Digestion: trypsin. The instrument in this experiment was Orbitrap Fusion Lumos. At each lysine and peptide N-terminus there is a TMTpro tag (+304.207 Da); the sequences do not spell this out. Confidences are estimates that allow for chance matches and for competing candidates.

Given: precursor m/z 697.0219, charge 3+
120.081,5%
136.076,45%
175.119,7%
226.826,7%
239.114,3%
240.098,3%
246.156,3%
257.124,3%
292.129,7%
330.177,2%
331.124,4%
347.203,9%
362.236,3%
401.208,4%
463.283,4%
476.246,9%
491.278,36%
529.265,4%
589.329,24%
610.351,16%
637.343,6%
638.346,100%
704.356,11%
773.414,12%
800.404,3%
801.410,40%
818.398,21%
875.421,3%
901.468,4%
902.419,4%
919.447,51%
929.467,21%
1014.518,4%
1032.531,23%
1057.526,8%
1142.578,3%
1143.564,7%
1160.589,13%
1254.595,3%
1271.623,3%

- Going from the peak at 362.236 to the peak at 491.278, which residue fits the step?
  Delta = 129.042; match: glutamate (E) (residue mass 129.043).

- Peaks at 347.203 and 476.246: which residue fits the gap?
  The gap amounts to 129.043; the matching residue is glutamate (E) at residue mass 129.043.

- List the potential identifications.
  GEFYQQLTNDLETAR
Certainty: 0.99

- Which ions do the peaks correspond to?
  120.081 immonium F | 136.076 immonium Y | 175.119 y_1 | 246.156 y_2 | 257.124 QQ internal | 292.129 YQ internal | 330.177 y_3-NH3 | 331.124 TND internal | 347.203 y_3 | 362.236 b_1 | 463.283 a_2 | 476.246 y_4 | 491.278 b_2 | 589.329 y_5 | 610.351 a_3 | 638.346 b_3 | 704.356 y_6 | 773.414 a_4 | 801.410 b_4 | 818.398 y_7 | 901.468 a_5 | 902.419 y_8-NH3 | 919.447 y_8 | 929.467 b_5 | 1014.518 y_9-H2O | 1032.531 y_9 | 1057.526 b_6 | 1142.578 y_10-H2O | 1143.564 y_10-NH3 | 1160.589 y_10 | 1271.623 y_11-NH3

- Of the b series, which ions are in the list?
  b1, b2, b3, b4, b5 and b6.

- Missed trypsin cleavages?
  There are none.

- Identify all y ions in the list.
  y1, y2, y3, y4, y5, y6, y7, y8, y9 and y10.